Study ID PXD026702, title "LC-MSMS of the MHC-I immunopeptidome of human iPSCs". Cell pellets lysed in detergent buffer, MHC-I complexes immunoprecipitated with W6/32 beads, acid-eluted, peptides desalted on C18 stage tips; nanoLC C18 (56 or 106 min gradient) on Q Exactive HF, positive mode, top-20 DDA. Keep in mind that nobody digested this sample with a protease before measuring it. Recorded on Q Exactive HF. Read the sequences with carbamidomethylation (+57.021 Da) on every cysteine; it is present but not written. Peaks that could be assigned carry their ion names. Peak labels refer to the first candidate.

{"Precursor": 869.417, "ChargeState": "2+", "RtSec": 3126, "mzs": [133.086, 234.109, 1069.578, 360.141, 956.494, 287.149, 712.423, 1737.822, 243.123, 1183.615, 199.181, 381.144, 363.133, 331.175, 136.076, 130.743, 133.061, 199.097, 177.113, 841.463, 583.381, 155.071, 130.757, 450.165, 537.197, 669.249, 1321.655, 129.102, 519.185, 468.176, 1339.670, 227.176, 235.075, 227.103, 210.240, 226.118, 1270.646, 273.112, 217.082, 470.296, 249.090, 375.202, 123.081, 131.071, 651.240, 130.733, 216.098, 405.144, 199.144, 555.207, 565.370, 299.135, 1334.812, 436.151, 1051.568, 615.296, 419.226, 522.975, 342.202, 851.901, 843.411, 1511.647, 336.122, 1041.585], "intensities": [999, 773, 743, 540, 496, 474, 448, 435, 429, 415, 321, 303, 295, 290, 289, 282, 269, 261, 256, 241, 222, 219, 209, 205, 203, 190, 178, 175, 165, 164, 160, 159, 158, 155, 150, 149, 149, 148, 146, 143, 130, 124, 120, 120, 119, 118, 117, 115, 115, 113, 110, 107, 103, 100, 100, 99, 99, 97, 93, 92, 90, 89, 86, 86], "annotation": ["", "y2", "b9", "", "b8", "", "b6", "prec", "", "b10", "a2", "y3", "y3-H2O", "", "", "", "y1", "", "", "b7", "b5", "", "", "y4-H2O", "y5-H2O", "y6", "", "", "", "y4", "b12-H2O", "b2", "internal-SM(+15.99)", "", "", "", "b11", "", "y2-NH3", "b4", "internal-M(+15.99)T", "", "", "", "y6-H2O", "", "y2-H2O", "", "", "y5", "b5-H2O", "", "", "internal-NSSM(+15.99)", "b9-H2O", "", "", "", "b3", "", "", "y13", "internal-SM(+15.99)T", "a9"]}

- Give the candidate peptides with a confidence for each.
  IIDKLEEDINSSM(+15.99)TN
Match probability: 99%
Competing matches: none